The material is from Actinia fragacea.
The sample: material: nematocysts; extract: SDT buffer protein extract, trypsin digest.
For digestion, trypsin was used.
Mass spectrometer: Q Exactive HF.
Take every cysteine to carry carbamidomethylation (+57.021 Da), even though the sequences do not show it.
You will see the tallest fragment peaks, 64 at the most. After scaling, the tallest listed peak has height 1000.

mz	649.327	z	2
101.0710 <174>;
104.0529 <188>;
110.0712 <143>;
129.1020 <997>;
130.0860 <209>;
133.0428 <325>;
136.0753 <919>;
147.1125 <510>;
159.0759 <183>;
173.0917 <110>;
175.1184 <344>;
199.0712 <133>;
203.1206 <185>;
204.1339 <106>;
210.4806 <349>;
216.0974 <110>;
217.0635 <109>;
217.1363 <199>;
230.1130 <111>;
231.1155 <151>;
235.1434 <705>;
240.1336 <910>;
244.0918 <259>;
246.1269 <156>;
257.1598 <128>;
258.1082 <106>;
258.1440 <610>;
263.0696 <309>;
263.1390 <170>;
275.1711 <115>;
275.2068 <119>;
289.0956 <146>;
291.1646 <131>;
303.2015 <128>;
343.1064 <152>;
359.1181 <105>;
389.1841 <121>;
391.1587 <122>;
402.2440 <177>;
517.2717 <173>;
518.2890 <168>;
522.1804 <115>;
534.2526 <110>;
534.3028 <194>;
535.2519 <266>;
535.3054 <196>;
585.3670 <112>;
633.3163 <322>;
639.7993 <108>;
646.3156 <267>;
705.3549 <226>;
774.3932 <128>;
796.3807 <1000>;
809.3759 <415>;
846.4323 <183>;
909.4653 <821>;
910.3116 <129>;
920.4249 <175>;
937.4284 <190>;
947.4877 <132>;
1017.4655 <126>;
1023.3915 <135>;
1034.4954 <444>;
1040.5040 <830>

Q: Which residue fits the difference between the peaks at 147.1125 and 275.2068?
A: Observed difference: 128.0943. Matching residue: lysine (K). Residue mass: 128.0950.

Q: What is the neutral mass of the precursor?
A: With 1.00728 as the proton mass, (m/z − 1.00728) × 2 = 1296.639 Da.

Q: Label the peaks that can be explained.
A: y1 +K (147.1125), y2 +K (275.2068), y4 +NE (518.2890), y5 +D (633.3163), y6 +Y (796.3807), y7 +L (909.4653), y8 +M (1040.5040), b2 +AS (159.0759), b3 +V (258.1440), b4 +M (389.1841), y1-18 (129.1020), y1-17 (130.0860), b3-18 (240.1336), internal VM-28 (203.1206), internal NE-28 (216.0974), internal VM (231.1155), internal NE (244.0918), internal DNE (359.1181), internal YDNE (522.1804), imm(M) (104.0529), imm(Y) (136.0753)

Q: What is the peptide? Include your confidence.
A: ASVMLYDNEKK
Match probability: 0.99

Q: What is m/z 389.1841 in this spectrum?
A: The identity of the m/z 389.1841 peak is b4: the first 4 residues (ASVM), charge 1+.